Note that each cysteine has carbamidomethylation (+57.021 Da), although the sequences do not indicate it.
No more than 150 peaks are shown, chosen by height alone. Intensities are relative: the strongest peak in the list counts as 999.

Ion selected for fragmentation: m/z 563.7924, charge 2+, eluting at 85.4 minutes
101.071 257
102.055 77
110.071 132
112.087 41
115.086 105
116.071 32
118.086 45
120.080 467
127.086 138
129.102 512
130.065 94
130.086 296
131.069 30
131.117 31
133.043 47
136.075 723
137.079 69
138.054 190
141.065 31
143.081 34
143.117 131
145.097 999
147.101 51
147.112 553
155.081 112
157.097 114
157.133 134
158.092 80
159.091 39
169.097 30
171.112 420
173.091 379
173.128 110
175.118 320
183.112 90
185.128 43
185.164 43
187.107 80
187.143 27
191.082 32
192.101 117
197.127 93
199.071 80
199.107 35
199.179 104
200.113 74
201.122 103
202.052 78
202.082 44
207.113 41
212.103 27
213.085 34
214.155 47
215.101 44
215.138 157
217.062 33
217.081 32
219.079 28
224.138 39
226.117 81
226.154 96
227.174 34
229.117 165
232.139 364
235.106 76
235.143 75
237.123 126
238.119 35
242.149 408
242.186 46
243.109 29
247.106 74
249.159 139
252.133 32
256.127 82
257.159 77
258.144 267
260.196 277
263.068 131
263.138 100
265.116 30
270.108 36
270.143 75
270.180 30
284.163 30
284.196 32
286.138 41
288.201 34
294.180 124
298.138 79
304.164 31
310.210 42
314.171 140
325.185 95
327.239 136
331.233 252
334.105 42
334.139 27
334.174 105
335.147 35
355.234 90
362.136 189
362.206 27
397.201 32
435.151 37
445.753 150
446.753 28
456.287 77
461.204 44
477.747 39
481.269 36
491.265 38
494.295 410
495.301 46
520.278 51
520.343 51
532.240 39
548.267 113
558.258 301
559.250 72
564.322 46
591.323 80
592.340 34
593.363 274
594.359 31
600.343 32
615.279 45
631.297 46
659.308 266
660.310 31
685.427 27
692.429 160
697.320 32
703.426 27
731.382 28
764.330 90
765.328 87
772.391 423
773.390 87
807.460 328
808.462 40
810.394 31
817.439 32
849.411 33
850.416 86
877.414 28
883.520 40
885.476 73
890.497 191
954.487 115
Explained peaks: 147.112 [y1], 260.196 [y2], 331.233 [y3], 494.295 [y4], 593.363 [y5], 692.429 [y6], 807.460 [y7], 954.487 [y8], 477.747 [y8++], 173.091 [b2], 435.151 [b4], 129.102 [y1-H2O], 130.086 [y1-NH3], 242.186 [y2-H2O], 890.497 [y8-CH4SO], 445.753 [y8-CH4SO++], 155.081 [b2-H2O], 256.127 [b3-CH4SO], 615.279 [b6-H2O], 145.097 [a2], 314.171 [int DVV], 334.105 [int AM(ox)D], 334.174 [int VYA], 362.136 [int M(ox)DV], 362.206 [int VVY], 461.204 [int M(ox)DVV], 136.075 [Y immonium], 137.079 [Y immonium isotope], 495.301 [y4 isotope], 808.462 [y7 isotope]
Plausible peptides: {"TAM(ox)DVVYALK": "99%"}
PTMs: oxidation on M3; Formula: C50H83N11O16S; Error: -3.3 ppm; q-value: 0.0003; Neutral mass: 1125.570 Da; Order taken from the database: T1-A2

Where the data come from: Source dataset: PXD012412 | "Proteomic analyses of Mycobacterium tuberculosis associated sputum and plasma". The study covers Mycobacterium tuberculosis and Homo sapiens. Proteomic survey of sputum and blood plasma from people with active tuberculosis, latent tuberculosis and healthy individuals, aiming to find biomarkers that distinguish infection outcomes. The sample: extract: FASP tryptic digest. Proteins were cut into peptides with trypsin. Mass spectrometer Q Exactive, fragmentation HCD.